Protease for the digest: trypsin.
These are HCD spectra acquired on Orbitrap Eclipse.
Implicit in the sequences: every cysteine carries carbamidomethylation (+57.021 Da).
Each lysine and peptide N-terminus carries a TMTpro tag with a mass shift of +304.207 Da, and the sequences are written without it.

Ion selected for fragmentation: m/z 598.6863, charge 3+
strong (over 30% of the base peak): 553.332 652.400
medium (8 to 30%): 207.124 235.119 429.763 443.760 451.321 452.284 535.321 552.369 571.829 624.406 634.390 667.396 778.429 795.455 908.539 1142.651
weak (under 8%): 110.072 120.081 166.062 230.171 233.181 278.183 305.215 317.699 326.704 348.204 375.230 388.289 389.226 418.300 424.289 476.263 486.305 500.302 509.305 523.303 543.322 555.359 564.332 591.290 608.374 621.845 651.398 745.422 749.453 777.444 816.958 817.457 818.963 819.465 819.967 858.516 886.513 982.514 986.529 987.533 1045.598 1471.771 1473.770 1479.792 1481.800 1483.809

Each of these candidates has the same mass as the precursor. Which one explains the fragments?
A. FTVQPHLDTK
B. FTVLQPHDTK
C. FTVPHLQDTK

(C)

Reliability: 0.99
Peak labels: 652.400 = b_3, 553.332 = b_2, 795.455 = y_4, 443.760 = b_5²⁺, 667.396 = y_3, 552.369 = y_2, 908.539 = y_5, 235.119 = internal PH, 207.124 = internal PH-CO, 451.321 = y_1, 571.829 = y_7²⁺, 1142.651 = y_7, 634.390 = b_3-H2O, 778.429 = y_4-NH3, 624.406 = a_3, 535.321 = b_2-H2O, 452.284 = b_1, 110.072 = imm H, 886.513 = b_5, 1045.598 = y_6, 591.290 = internal PHLQD, 305.215 = tag ion, 621.845 = b_8²⁺, 777.444 = y_4-H2O, 749.453 = b_4, 523.303 = y_6²⁺, 500.302 = b_6²⁺, 348.204 = internal PHL, 858.516 = a_5, 564.332 = b_7²⁺, 120.081 = imm F, 476.263 = internal PHLQ, 424.289 = a_1, 389.226 = y_4-H2O²⁺